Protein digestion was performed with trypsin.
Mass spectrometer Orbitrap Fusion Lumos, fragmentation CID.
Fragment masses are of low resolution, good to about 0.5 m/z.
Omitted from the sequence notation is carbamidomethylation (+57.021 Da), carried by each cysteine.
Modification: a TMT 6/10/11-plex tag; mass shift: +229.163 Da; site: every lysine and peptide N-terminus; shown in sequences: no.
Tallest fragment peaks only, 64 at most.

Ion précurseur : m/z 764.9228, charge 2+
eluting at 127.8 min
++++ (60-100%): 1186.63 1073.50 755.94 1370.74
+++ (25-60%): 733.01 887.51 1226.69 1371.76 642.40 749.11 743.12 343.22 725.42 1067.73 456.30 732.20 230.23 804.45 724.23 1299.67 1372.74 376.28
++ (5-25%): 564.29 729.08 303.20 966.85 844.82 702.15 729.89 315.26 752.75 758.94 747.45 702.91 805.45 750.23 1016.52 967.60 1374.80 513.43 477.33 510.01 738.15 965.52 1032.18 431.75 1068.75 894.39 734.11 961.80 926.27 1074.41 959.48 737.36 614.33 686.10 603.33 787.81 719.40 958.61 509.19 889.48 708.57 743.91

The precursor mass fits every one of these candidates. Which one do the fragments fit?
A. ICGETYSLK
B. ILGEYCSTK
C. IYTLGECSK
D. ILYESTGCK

(B)

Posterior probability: 99%
What each peak is: a1 315.26; b1 343.22; y1 376.28; b2 456.30; y2 477.33; b3 513.43; y3 564.29; b4 642.40; y4 724.23; prec-H2O++ 755.94; y5 887.51; b6 965.52; y6 1016.52; y7 1073.50; y7 iso1 1074.41; y8 1186.63